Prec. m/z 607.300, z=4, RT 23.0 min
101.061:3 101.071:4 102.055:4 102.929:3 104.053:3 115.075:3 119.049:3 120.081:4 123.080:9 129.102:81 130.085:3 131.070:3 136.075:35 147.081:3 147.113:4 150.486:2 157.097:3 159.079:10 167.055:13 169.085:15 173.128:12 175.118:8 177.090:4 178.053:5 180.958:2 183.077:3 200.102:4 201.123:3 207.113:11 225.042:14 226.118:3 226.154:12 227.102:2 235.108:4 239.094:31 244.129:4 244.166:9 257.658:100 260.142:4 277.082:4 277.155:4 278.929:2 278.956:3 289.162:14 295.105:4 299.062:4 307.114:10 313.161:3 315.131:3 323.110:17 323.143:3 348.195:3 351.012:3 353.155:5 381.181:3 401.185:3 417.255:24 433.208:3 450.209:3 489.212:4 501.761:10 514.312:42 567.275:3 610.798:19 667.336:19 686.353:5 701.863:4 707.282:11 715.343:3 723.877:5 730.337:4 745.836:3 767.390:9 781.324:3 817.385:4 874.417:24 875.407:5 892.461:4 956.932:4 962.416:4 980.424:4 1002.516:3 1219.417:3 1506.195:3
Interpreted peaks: 175.118 y1, 289.162 y2, 417.255 y3, 514.312 y4, 257.658 y4++, 686.353 y6, 817.385 y7, 874.417 y8, 1002.516 y9, 501.761 y9++, 567.275 y10++, 610.798 y11++, 667.336 y12++, 723.877 y13++, 767.390 y14++, 892.461 y16++, 200.102 b2, 315.131 b3, 730.337 b7, 980.424 b9, 956.932 b18++, 183.077 b2-NH3, 962.416 b9-H2O, 173.128 int(SL-CO), 201.123 int(SL), 226.154 int(PK), 244.129 int(DK), 260.142 int(MK), 101.071 immonium Q, 102.055 immonium E, 104.053 immonium M, 136.075 immonium Y
Candidate sequences:
  AQDKAESYSLISMKGMGDPKNR - secure
Modifications: none
Molecular formula: C101H168N30O35S2
Calculated monoisotopic mass: 2425.1730 Da
Share of listed intensity explained: 52%
Bonds covered: 17 of 21
Source protein: A-kinase anchor protein 3 (AKAP3, O75969)
Protein's organism: Homo sapiens
Order taken from the database: A1-Q2, K4-E6, G17-D18

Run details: Sample from Homo sapiens. Conditions of this sample: material: ejaculated spermatozoa. Protein cleavage by trypsin. Ion dissociation was performed by HCD.